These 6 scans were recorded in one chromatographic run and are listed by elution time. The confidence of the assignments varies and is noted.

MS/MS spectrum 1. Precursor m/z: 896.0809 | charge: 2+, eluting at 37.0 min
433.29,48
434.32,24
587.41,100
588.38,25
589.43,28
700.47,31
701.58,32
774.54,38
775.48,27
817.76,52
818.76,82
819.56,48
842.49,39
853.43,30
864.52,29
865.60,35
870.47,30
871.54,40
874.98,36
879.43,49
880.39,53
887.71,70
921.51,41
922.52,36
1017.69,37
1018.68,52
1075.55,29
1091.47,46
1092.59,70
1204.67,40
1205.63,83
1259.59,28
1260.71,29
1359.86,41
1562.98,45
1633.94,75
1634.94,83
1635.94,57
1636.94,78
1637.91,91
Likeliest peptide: [+229.1629]-K[+229.1629]IGLFGGAGVGK[+229.1629]
How sure: secure
From protein: ATP synthase F(1) complex catalytic subunit beta, mitochondrial (Atp5f1b, P56480)
Observed mass: 1790.147 Da
Fragment assignments:
433.29,48 y2
434.32,24 ?
587.41,100 b1
588.38,25 b1 M+1
589.43,28 y4
700.47,31 b2
701.58,32 ?
774.54,38 y7
775.48,27 ?
817.76,52 ?
818.76,82 ?
819.56,48 ?
842.49,39 ?
853.43,30 ?
864.52,29 ?
865.60,35 ?
870.47,30 b4
871.54,40 ?
874.98,36 ?
879.43,49 ?
880.39,53 ?
887.71,70 ?
921.51,41 y8
922.52,36 ?
1017.69,37 b5
1018.68,52 ?
1075.55,29 ?
1091.47,46 y10
1092.59,70 ?
1204.67,40 y11
1205.63,83 ?
1259.59,28 b9
1260.71,29 ?
1359.86,41 ?
1562.98,45 ?
1633.94,75 ?
1634.94,83 ?
1635.94,57 ?
1636.94,78 ?
1637.91,91 ?

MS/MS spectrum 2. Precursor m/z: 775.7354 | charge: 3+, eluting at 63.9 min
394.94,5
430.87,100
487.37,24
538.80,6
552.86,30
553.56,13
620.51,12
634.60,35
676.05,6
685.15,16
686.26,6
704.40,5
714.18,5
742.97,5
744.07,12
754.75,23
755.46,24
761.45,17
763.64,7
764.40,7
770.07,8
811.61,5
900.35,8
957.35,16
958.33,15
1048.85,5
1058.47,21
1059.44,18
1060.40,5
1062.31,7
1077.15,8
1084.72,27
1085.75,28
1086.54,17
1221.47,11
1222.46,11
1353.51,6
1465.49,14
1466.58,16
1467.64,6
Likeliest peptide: no confident match
Observed mass: 2324.184 Da

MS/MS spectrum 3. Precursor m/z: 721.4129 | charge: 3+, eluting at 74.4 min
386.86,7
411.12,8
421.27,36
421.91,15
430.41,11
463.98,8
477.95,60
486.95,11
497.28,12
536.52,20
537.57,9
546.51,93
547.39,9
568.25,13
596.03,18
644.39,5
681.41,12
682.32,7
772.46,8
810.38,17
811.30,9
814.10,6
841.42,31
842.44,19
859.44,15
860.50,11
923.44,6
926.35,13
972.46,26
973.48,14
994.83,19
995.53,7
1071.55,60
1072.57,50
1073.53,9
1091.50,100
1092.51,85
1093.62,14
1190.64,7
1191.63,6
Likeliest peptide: [+229.1629]-ISS[+27.9949]VQSIVPALEIANAHR
How sure: uncertain
Not ruled out: [+229.1629]-IS[+27.9949]SVQSIVPALEIANAHR [uncertain]
From protein: 60 kDa heat shock protein, mitochondrial (Hspd1, P63038)
Observed mass: 2161.217 Da
Fragment assignments for the first candidate:
386.86,7 b5^2+
411.12,8 ?
421.27,36 ?
421.91,15 ?
430.41,11 b2 or b6^2+
463.98,8 ?
477.95,60 ?
486.95,11 b7^2+
497.28,12 y4
536.52,20 b8^2+
537.57,9 ?
546.51,93 y10^2+
547.39,9 ?
568.25,13 y5
596.03,18 y11^2+
644.39,5 b4
681.41,12 y6
682.32,7 ?
772.46,8 b5
810.38,17 y7
811.30,9 y7 M+1
814.10,6 ?
841.42,31 b6-H2O
842.44,19 ?
859.44,15 b6
860.50,11 ?
923.44,6 y8
926.35,13 b16^2+
972.46,26 b7
973.48,14 b7 M+1
994.83,19 b17^2+
995.53,7 ?
1071.55,60 b8
1072.57,50 b8 M+1
1073.53,9 ?
1091.50,100 y10
1092.51,85 y10 M+1
1093.62,14 ?
1190.64,7 y11
1191.63,6 y11 M+1

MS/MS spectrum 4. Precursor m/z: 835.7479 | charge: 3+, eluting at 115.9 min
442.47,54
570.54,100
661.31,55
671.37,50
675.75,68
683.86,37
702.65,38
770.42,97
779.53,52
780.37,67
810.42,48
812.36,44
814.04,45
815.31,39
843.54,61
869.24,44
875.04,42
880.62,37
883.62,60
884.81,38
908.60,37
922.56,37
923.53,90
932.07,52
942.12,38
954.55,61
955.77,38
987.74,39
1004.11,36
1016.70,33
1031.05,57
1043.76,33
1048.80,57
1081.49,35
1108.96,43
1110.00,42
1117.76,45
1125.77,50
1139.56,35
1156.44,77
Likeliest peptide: no confident match
Observed mass: 2504.222 Da

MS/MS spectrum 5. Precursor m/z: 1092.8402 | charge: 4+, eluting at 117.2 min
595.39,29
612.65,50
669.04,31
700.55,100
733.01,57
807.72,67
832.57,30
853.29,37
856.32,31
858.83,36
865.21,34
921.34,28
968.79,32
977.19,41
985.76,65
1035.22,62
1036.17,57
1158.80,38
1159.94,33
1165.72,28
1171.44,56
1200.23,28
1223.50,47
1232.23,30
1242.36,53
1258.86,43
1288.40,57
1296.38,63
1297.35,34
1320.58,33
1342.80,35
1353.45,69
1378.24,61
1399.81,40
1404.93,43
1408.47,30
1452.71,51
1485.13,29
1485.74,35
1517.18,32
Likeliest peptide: [+229.1629]-LHDEEIQELQAQIQ[+0.9840]EQHVQIDVDVSK[+229.1629]PDLTAALR
How sure: uncertain
Not ruled out: [+229.1629]-LHDEEIQELQAQ[+0.9840]IQEQHVQIDVDVSK[+229.1629]PDLTAALR [outside chance]; [+229.1629]-LHDEEIQELQAQIQEQ[+0.9840]HVQIDVDVSK[+229.1629]PDLTAALR [outside chance]; [+229.1629]-LHDEEIQELQ[+0.9840]AQIQEQHVQIDVDVSK[+229.1629]PDLTAALR [outside chance]
From protein: Vimentin (Vim, P20152)
Observed mass: 4367.332 Da
Fragment assignments for the first candidate:
595.39,29 b3
612.65,50 ?
669.04,31 b9^2+
700.55,100 y11^2+
733.01,57 b10^2+
807.72,67 ?
832.57,30 b12^2+
853.29,37 b5
856.32,31 y8
858.83,36 ?
865.21,34 ?
921.34,28 y15^2+
968.79,32 ?
977.19,41 ?
985.76,65 ?
1035.22,62 y17^2+
1036.17,57 ?
1158.80,38 ?
1159.94,33 ?
1165.72,28 b26-H2O^3+
1171.44,56 ?
1200.23,28 b18^2+
1223.50,47 b8
1232.23,30 y20^2+
1242.36,53 b28^3+
1258.86,43 y31^3+
1288.40,57 ?
1296.38,63 ?
1297.35,34 ?
1320.58,33 b20^2+
1342.80,35 y33^3+
1353.45,69 y22^2+
1378.24,61 b21^2+
1399.81,40 y11
1404.93,43 ?
1408.47,30 ?
1452.71,51 y24^2+
1485.13,29 b23^2+
1485.74,35 ?
1517.18,32 y25^2+

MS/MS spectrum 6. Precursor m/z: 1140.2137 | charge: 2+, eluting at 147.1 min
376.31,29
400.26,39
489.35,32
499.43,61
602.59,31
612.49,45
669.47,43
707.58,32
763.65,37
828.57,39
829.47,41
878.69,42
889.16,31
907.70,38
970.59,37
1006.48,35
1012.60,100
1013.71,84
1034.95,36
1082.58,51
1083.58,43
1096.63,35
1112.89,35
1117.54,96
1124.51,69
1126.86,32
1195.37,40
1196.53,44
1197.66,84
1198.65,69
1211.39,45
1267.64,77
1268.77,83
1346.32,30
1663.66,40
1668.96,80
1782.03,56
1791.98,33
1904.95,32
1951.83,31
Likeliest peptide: [+229.1629]-VAVLGAS[+27.9949]GGIGQPLSLLLK[+229.1629]
How sure: favoured
Observed mass: 2278.413 Da
Fragment assignments:
376.31,29 y1
400.26,39 b2
489.35,32 y2
499.43,61 b3
602.59,31 y3
612.49,45 b4
669.47,43 b5
707.58,32 ?
763.65,37 ?
828.57,39 ?
829.47,41 ?
878.69,42 ?
889.16,31 ?
907.70,38 ?
970.59,37 ?
1006.48,35 ?
1012.60,100 y7
1013.71,84 ?
1034.95,36 ?
1082.58,51 b10
1083.58,43 b10 M+1
1096.63,35 ?
1112.89,35 ?
1117.54,96 ?
1124.51,69 ?
1126.86,32 ?
1195.37,40 ?
1196.53,44 ?
1197.66,84 y9
1198.65,69 y9 M+1
1211.39,45 ?
1267.64,77 b12
1268.77,83 ?
1346.32,30 ?
1663.66,40 ?
1668.96,80 ?
1782.03,56 ?
1791.98,33 ?
1904.95,32 ?
1951.83,31 ?

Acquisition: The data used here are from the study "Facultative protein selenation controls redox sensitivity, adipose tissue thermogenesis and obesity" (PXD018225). Organism of origin: Mus musculus. The study developed a mass spectrometric method to detect selenium incorporated into proteins in place of sulfur, focusing on thermogenic adipose tissue in mice. It examined facultative selenocysteine incorporation at cysteine sites such as UCP1 C253 and the effect of dietary selenium supplementation. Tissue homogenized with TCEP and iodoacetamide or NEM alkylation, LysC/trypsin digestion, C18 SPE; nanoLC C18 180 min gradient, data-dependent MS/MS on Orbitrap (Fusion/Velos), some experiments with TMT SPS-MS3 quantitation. The peptides come from proteins digested with trypsin. Fragmentation was carried out by CID, with LTQ Orbitrap Velos as the instrument. Expect fragment mass errors of up to 0.5 m/z.